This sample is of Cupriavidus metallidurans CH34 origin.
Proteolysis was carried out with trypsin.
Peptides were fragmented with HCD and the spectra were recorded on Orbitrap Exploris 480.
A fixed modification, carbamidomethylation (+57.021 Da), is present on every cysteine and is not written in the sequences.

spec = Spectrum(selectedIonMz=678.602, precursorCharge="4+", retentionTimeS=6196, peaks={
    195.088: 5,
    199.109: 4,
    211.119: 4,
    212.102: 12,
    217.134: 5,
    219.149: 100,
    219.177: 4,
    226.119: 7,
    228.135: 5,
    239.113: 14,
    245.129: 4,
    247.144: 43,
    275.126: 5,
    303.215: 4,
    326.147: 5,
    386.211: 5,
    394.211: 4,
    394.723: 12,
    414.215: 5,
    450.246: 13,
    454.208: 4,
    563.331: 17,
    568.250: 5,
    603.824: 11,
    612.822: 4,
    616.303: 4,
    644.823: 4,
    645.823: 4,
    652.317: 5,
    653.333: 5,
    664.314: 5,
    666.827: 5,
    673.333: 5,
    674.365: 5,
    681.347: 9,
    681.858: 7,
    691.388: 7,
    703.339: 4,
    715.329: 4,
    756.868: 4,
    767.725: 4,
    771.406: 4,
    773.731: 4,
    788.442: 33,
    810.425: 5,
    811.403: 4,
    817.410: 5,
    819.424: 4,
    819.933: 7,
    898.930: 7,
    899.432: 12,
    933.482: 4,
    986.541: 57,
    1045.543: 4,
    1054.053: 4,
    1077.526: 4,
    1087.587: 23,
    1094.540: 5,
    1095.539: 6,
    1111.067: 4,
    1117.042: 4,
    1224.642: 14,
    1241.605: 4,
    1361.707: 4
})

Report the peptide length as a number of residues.
Peptide length = 22 residues.

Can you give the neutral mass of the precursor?
First m/z − 1.00728, then × 4: 2710.379 Da.

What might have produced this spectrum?
FVFPNNQNIYLHHTPTPQLFQR (prob. 0.99)

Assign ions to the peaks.
450.246 (y(3)); 563.331 (y(4)); 691.388 (y(5)); 788.442 (y(6)); 394.723 (y(6)++); 986.541 (y(8)); 1087.587 (y(9)); 1224.642 (y(10)); 612.822 (y(10)++); 1361.707 (y(11)); 681.347 (y(11)++); 819.424 (y(13)++); 1054.053 (y(17)++); 1111.067 (y(18)++); 247.144 (b(2)); 394.211 (b(3)); 674.365 (y(5)-NH3); 771.406 (y(6)-NH3); 386.211 (y(6)-NH3++); 603.824 (y(10)-H2O++); 810.425 (y(13)-H2O++); 1045.543 (y(17)-NH3++); 219.149 (a(2)); 199.109 (internal TP); 211.119 (internal HT-CO); 212.102 (internal PN); 217.134 (internal FP-CO); 226.119 (internal PQ); 228.135 (internal NI); 239.113 (internal HT); 245.129 (internal FP); 275.126 (internal HH); 326.147 (internal PNN); 414.215 (internal YLH); 454.208 (internal PNNQ); 568.250 (internal PNNQN); 819.933 (y(13)++ M+1)

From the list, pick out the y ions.
y3, y4, y5, y6, y8, y9, y10, y11, y13, y17 and y18.

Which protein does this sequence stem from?
L,D-TPase catalytic domain-containing protein (Rmet_3815, Q1LGP1), residues 414 to 435.

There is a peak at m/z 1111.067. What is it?
m/z 1111.067 is assigned as y(18)++, that is, the last 18 residues (NNQNIYLHHTPTPQLFQR), charge 2+.

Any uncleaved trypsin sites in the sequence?
Missed sites: 0.